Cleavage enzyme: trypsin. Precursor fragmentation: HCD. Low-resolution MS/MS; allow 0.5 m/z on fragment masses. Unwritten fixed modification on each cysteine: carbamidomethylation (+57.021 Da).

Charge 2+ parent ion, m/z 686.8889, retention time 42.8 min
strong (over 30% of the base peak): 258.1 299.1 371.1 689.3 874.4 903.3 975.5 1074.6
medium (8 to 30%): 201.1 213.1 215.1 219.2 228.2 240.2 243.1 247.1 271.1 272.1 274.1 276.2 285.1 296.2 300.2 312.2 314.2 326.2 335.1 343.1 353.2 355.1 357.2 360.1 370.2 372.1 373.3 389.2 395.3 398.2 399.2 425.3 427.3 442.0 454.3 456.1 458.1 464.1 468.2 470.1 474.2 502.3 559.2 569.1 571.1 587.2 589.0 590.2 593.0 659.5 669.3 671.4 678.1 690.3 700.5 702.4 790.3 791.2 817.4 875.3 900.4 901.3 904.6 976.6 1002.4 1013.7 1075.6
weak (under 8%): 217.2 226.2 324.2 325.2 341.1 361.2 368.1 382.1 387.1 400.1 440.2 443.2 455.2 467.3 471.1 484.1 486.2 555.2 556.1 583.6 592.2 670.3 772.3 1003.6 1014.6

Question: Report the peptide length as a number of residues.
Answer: Residues: 13.

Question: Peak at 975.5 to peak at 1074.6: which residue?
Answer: Gap: 99.1 | Match: valine (V) | Residue mass: 99.1

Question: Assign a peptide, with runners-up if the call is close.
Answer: LGQVTGDLSLIEK
Estimated confidence: almost certain

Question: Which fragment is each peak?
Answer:
258.1  y2-H2O
271.1  a3
276.2  y2
299.1  b3
370.2  a4
371.1  y3-H2O
389.2  y3
398.2  b4
502.3  y4
671.4  b7
678.1  precursor-H2O^2
702.4  y6
817.4  y7
874.4  y8
875.3  y8 isotope
975.5  y9
976.6  y9 isotope
1074.6  y10
1075.6  y10 isotope

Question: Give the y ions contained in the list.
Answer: y2, y3, y4, y6, y7, y8, y9 and y10.